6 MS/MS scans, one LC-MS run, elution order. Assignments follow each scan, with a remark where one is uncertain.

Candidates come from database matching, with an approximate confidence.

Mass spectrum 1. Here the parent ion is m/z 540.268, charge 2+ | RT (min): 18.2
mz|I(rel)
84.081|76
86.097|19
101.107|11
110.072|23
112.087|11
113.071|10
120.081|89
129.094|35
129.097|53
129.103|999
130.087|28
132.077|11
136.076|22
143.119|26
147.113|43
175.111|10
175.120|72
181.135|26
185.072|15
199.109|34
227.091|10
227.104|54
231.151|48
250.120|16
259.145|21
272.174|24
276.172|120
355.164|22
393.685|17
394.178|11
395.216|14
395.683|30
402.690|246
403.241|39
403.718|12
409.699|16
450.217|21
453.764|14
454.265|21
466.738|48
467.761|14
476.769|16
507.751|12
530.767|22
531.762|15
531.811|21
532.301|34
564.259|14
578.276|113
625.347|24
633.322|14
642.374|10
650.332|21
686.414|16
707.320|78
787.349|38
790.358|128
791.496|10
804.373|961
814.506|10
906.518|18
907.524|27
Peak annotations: 84.081 K-NH3 immonium, 101.107 K immonium, 112.087 R-NH3 immonium, 120.081 F immonium, 175.120 y1, 199.109 int PE-CO, 227.104 int PE, 259.145 b2-NH3, 276.172 b2, 355.164 int PEQ, 393.685 b6-H2O(2+), 394.178 b6-NH3(2+), 402.690 b6(2+), 450.217 y3, 466.738 y7(2+), 531.762 p-NH3(2+), 578.276 y4, 707.320 y5, 787.349 b6-NH3, 804.373 b6
Rank 1: FKPEQC[Propionamide]TR (prob. 0.50); another sequence or form (prob. 0.50)

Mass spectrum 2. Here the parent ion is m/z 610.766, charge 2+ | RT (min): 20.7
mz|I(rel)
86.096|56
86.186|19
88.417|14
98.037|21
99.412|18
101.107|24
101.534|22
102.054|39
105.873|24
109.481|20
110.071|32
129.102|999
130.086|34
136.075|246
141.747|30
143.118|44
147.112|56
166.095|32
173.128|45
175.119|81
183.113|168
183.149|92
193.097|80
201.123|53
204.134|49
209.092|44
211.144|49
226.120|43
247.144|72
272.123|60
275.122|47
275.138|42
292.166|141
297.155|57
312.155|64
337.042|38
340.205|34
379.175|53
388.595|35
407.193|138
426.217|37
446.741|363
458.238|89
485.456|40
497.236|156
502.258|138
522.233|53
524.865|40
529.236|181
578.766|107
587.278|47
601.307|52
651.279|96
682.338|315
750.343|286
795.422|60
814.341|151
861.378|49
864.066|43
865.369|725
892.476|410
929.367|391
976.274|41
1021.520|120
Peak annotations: 101.107 K immonium, 102.054 E immonium, 136.075 Y immonium, 175.119 y1, 275.138 b2-NH3, 292.166 b2, 379.175 y3, 407.193 b3, 458.238 y4-CH4SO, 497.236 y8-CH4SO(2+), 522.233 y4, 529.236 y8(2+), 578.766 p-CH4SO(2+), 587.278 y5-CH4SO, 651.279 y5, 750.343 y6-CH4SO, 814.341 y6, 865.369 y7-CH4SO, 929.367 y7
Rank 1: YKDYEE[Methyl]GM[Oxidation]R (prob. 0.85); another sequence or form (prob. 0.15)

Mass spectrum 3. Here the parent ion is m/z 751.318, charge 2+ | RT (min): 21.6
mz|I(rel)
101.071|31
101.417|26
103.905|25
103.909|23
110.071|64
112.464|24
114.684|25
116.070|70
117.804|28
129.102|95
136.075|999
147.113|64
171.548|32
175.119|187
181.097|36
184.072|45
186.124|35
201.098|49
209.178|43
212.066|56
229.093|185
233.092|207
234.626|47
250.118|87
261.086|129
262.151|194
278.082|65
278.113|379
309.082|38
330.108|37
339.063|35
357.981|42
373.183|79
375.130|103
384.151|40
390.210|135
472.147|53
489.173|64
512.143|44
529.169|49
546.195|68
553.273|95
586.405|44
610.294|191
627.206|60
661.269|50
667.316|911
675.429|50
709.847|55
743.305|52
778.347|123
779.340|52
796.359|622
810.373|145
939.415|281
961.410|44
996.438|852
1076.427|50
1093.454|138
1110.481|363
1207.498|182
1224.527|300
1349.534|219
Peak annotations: 101.071 Q immonium, 136.075 Y immonium, 175.119 y1, 201.098 int NN-CO, 229.093 int NN, 250.118 a2, 261.086 b2-NH3, 262.151 y2, 278.113 b2, 373.183 y3-NH3, 375.130 b3-NH3, 390.210 y3, 489.173 b4-NH3, 546.195 b5-NH3, 553.273 y4, 610.294 y5, 661.269 y12-NH3(2+), 667.316 y6, 778.347 y7-H2O, 796.359 y7, 939.415 y8, 996.438 y9, 1093.454 y10-NH3, 1110.481 y10, 1207.498 y11-NH3, 1224.527 y11
Rank 1: YNNNGE[Methyl]EGGYQSR (prob. 0.85); another sequence or form (prob. 0.15)

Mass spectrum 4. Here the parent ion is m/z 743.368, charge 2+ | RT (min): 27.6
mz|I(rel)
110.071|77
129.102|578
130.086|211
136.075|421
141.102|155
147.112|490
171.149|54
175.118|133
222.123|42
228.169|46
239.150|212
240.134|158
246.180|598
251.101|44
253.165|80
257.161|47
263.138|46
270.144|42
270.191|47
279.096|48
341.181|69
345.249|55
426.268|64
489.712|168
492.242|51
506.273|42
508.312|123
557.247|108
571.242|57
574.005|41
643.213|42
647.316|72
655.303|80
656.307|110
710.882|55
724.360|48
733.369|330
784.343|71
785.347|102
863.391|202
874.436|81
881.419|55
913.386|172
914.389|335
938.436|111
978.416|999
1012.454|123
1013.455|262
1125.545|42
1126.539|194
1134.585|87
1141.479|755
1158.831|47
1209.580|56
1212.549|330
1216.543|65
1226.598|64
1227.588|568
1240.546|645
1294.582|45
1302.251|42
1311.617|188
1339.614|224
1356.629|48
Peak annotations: 129.102 y1-H2O, 130.086 y1-NH3, 136.075 Y immonium, 147.112 y1, 228.169 y2-H2O, 246.180 y2, 251.101 int DY-CO, 253.165 b2-NH3, 263.138 int YV, 270.191 b2, 279.096 int DY, 345.249 y3, 489.712 b8(2+), 508.312 y4, 571.242 b9(2+), 647.316 b5, 863.391 b7, 978.416 b8, 1141.479 b9, 1212.549 a10, 1216.543 y10, 1240.546 b10, 1311.617 a11, 1339.614 b11
Rank 1: IRDVM[Dioxidation]TDDYVVK (prob. 0.90)

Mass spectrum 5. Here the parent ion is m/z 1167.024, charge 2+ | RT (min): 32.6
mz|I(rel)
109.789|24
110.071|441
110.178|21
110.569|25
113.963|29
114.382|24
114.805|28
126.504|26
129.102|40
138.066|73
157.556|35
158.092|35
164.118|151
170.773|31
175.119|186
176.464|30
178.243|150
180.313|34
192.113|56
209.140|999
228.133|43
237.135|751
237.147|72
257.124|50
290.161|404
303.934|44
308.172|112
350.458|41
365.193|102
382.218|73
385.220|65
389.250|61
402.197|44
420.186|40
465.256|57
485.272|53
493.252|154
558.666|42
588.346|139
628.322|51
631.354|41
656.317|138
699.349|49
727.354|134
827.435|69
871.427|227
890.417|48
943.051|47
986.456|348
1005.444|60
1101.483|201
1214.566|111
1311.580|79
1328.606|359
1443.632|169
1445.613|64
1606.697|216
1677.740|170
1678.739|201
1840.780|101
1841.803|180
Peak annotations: 110.071 H immonium, 158.092 y1-NH3, 175.119 y1, 209.140 a2, 228.133 int NL, 237.135 b2, 257.124 int AGQ, 290.161 b3-H2O, 308.172 b3, 365.193 b4, 389.250 y3, 420.186 int AGQY, 465.256 a5, 493.252 b5, 588.346 y5, 628.322 a6, 656.317 b6, 727.354 b7, 871.427 y8, 890.417 b8, 986.456 y9, 1005.444 b9, 1101.483 y10, 1214.566 y11, 1311.580 y12-NH3, 1328.606 y12, 1443.632 y13, 1606.697 y14, 1677.740 y15, 1678.739 y15 isotope
Rank 1: HVAGQYAYDNLDDD[Dehydrated]GEAQTLR (prob. 0.50); HVAGQYAYDNLDDDGE[Dehydrated]AQTLR (prob. 0.35)
Too few site-determining ions to place the modification firmly.

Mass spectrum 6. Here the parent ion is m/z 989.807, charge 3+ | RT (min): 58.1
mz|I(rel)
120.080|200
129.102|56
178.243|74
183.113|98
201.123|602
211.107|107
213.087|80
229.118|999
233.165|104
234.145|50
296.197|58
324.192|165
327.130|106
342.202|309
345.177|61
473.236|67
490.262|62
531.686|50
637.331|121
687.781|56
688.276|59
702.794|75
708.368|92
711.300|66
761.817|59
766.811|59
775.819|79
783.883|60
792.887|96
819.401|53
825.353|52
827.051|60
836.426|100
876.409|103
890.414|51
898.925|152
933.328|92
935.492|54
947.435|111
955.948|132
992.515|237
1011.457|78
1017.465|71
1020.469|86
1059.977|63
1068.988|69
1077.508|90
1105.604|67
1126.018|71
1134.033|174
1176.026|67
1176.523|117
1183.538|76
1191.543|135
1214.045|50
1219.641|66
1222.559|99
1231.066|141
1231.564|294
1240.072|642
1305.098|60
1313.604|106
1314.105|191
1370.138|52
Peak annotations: 120.080 F immonium, 129.102 y1-H2O, 201.123 a2, 211.107 b2-H2O, 213.087 int PD, 229.118 b2, 234.145 y2, 324.192 b3-H2O, 327.130 int PDN, 342.202 b3, 345.177 y3-NH3, 473.236 y4-NH3, 490.262 y4, 637.331 y5, 708.368 y6, 783.883 y14-H2O(2+), 792.887 y14(2+), 819.401 y7-NH3, 836.426 y7, 890.414 y16-NH3(2+), 898.925 y16(2+), 935.492 y8, 947.435 y17-NH3(2+), 955.948 y17(2+), 992.515 y9, 1011.457 y18-H2O(2+), 1020.469 y18(2+), 1105.604 y10, 1134.033 y20(2+), 1191.543 y21(2+), 1219.641 y11, 1231.066 y22-H2O(2+), 1231.564 y22-NH3(2+), 1240.072 y22(2+), 1305.098 y23-NH3(2+), 1313.604 y23(2+), 1314.105 y23(2+) isotope, 1370.138 y24(2+)
Rank 1: EVIFPDNLENPDEVVNIGVQAFQQSK, carrying a calcium ion in place of two protons (+37.947 Da) at an undetermined site (prob. 0.90)

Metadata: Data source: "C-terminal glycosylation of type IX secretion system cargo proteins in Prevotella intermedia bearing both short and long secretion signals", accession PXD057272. Biological source: Prevotella intermedia ATCC 25611 = DSM 20706. Experimental condition: strain: ATCC 25611; medium: brain-heart infusion and tryptic soy broth with hemin, vitamin K and cysteine; time: 24 h growth. Digestion enzyme: trypsin. The peptides were measured on Orbitrap Fusion Lumos.